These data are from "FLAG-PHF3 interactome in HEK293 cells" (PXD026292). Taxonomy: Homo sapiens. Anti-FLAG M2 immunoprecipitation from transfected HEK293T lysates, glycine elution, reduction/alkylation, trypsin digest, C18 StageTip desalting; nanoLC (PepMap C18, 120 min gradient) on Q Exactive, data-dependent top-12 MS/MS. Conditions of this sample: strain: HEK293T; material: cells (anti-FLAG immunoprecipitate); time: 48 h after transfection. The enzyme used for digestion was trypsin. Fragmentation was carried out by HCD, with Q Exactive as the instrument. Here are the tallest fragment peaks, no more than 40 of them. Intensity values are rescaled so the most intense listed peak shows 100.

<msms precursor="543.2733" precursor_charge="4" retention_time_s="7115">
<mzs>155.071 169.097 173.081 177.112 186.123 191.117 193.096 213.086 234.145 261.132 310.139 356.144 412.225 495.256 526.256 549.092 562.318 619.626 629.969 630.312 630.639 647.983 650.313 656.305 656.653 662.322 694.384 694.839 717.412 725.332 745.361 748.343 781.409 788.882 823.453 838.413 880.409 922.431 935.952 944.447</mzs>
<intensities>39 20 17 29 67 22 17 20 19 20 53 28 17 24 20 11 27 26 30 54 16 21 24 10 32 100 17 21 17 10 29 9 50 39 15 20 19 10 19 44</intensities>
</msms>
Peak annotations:
186.123 b2+
310.139 PPD internal
944.447 y17++
788.882 y14++
745.361 y13++
562.318 y5+
495.256 b5+
694.839 y12++
169.097 b2-NH3+
838.413 y15++
234.145 y2+
748.343 b14++
Leading candidate: GKPPDVSTEAFLTNLSIQSK + a calcium ion in place of two protons (+37.947 Da) (site open) (confidence 40%); alternatively something unlisted (confidence 60%)